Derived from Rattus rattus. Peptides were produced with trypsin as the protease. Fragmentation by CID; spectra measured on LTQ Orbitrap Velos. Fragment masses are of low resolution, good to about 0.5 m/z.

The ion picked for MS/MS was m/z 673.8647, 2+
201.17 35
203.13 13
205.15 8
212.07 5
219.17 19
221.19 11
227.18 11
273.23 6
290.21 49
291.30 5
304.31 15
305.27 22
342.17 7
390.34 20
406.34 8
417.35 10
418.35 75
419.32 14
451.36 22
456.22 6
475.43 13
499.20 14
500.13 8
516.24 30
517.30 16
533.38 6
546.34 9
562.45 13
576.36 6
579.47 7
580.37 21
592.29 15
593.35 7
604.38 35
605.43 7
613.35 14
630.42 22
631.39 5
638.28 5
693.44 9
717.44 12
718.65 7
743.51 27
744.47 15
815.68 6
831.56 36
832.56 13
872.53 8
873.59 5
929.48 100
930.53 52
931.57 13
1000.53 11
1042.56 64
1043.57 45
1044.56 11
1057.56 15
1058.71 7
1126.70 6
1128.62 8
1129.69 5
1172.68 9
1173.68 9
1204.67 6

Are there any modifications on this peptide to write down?
Yes, specifically an iTRAQ 8-plex tag on the N-terminus.

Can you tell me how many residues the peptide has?
Its length is 9 residues.

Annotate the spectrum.
y2-NH3 at 273.23, y2 at 290.21, a1 at 390.34, b1 at 418.35, y8-H2O(2+) at 456.22, b2 at 475.43, y4 at 516.24, a3 at 576.36, b3 at 604.38, b3 iso1 at 605.43, y5-NH3 at 613.35, y5 at 630.42, y5 iso1 at 631.39, b4 at 717.44, y6 at 743.51, y6 iso1 at 744.47, b5 at 831.56, b5 iso1 at 832.56, y7 at 872.53, y7 iso1 at 873.59, y8 at 929.48, y8 iso1 at 930.53, b7 at 1057.56, b7 iso1 at 1058.71, b8 at 1172.68

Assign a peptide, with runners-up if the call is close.
1) [+304.2054]-IGELNPEDR | confident